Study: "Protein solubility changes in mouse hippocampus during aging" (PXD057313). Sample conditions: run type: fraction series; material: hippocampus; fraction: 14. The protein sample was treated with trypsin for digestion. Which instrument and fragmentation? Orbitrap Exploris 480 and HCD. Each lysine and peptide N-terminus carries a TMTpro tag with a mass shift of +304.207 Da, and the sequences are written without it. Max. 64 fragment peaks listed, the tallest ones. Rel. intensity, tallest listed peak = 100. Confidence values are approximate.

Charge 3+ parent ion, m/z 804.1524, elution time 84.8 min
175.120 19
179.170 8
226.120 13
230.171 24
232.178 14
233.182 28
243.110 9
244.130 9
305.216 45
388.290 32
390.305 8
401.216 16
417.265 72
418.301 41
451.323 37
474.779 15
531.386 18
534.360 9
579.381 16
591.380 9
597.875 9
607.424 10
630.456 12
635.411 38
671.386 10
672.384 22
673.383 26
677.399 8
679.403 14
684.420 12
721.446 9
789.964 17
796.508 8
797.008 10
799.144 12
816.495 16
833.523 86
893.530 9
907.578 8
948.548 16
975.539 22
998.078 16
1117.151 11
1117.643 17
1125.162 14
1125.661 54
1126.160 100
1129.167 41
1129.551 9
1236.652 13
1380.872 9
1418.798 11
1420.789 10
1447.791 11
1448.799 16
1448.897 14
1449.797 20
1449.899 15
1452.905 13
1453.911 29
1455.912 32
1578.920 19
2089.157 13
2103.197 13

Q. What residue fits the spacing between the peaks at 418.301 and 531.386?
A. Spacing 113.085 -> leucine or isoleucine (L/I), residue mass 113.084.

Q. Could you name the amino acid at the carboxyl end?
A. K, that is, lysine.

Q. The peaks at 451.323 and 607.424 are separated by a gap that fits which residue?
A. The spacing comes out at 156.101. That corresponds to arginine (R), residue mass 156.101.

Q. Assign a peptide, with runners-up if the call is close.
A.
- ILVGNKNDDPERK, probability 0.99

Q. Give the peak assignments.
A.
- 305.216: tag ion
- 390.305: a1+
- 417.265: y4++
- 418.301: b1+
- 451.323: y1+
- 474.779: y5++
- 531.386: b2+
- 607.424: y2+
- 630.456: b3+
- 816.495: y4-NH3+
- 833.523: y4+
- 948.548: y5+

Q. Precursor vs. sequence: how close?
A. Calculation gives m/z 804.1460, hence an error of +8.0 ppm.

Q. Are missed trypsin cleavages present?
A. missed=2; after K6 and R12.

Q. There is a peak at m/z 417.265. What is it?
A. The signal at m/z 417.265 is annotated y4++: the last 4 residues (PERK), charge 2+.